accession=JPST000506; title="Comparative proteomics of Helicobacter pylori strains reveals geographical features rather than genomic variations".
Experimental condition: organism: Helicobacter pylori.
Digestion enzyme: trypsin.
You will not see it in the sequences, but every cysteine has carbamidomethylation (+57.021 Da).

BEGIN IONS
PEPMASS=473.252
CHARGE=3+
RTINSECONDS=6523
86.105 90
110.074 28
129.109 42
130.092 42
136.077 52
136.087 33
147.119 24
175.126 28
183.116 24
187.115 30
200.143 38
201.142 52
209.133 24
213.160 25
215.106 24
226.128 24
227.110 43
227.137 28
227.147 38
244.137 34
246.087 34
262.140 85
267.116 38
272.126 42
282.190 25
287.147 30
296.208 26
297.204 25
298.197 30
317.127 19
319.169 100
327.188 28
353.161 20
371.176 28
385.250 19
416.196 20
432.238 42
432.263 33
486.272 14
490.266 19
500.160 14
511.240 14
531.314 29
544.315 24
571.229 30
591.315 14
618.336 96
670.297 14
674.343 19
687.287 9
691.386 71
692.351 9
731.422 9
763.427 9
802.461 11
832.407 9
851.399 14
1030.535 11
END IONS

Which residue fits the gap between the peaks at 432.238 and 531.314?
The difference is 99.076, which corresponds to valine (V), residue mass 99.068.

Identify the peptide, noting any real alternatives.
VDGVMNAISVIGDK
Posterior probability: 0.99

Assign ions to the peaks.
187.115 a2; 215.106 b2; 244.137 a3; 262.140 y2; 272.126 b3; 317.127 MNA internal; 319.169 y3; 416.196 VMNA internal; 432.238 y4; 531.314 y5; 618.336 y6; 670.297 b7-NH3; 687.287 b7; 731.422 y7; 802.461 y8; 1030.535 y10-NH3

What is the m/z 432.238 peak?
At m/z 432.238 the ion is y4, which denotes the last 4 residues (IGDK), charge 1+.

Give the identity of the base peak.
mz=319.169; ion=y3; description=the last 3 residues (GDK), charge 1+

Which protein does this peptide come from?
Homoserine dehydrogenase (hom, P56429, Helicobacter pylori), residues 273 to 286.

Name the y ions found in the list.
y2, y3, y4, y5, y6, y7 and y8.